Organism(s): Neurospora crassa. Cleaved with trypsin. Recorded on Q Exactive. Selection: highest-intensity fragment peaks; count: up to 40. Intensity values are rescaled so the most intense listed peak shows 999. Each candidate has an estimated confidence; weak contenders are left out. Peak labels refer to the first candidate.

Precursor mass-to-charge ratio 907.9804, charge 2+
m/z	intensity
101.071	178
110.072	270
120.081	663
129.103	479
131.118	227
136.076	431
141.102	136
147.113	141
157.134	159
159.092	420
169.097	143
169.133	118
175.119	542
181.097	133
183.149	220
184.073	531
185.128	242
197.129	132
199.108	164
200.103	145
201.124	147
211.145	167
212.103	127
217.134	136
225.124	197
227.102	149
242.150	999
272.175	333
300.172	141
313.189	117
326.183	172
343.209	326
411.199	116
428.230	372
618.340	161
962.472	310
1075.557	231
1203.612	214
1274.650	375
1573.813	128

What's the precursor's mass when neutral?
1813.946 Da; that is (m/z − 1.00728) times 2.

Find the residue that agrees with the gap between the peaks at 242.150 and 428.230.
The gap equals 186.080 and corresponds to tryptophan (W), which has a residue mass of 186.079.

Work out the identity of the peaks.
y1 (175.119), y3 (343.209), y5 (618.340), y8 (962.472), y9 (1075.557), y10 (1203.612), y11 (1274.650), y13 (1573.813), b2 (242.150), b3 (428.230), y3-NH3 (326.183), b2-NH3 (225.124), b3-NH3 (411.199), internal PA-CO (141.102), internal LA-CO (157.134), internal PA (169.097), internal LA (185.128), internal AQ (200.103), internal WL-CO (272.175), internal WL (300.172), internal LAQ (313.189), imm. Q (101.071), imm. F (120.081), imm. W (159.092)

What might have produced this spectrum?
IQWLAQLNTEFQPAR (prob. 99%)